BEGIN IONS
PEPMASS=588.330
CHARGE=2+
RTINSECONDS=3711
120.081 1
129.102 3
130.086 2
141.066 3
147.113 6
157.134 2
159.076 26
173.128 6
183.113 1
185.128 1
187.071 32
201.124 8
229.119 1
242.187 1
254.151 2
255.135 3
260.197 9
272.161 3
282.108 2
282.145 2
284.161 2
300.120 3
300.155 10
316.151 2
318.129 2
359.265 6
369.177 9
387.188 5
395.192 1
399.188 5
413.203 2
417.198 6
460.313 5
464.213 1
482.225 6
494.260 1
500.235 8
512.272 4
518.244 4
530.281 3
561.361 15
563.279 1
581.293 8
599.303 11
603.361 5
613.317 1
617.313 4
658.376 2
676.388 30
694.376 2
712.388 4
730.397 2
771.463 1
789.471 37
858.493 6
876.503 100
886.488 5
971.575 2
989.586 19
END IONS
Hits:
  DALSLDTTVLK | near certain, 99%
Calculated monoisotopic mass: 1174.6445 Da
Explained intensity: 80%
Backbone bonds with an ion: 9 of 10
Precursor neutral mass: 1174.645 Da
Peptide ends: one end was not made by the enzyme
Residues the ladder does not order: D1-A2
Peak labels:
129.102,y_1-18
130.086,y_1-17
147.113,y_1
157.134,int(AL-28)
159.076,a_2
173.128,int(LS-28)
183.113,int(LS-18)
185.128,int(AL)
187.071,b_2
201.124,int(LS)
229.119,int(LD)
242.187,y_2-18
260.197,y_2
272.161,a_3
282.145,b_3-18
300.120,int(DTT-18)
300.155,b_3
316.151,int(SLD)
318.129,int(DTT)
359.265,y_3
369.177,b_4-18
387.188,b_4
417.198,int(SLDT)
460.313,y_4
561.361,y_5
658.376,y_6-18
676.388,y_6
771.463,y_7-18
789.471,y_7
858.493,y_8-18
876.503,y_8
971.575,y_9-18
989.586,y_9

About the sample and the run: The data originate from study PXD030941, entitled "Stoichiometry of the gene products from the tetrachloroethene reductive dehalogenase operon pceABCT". Proteolysis was carried out with trypsin. MS/MS acquired on Orbitrap Exploris 480.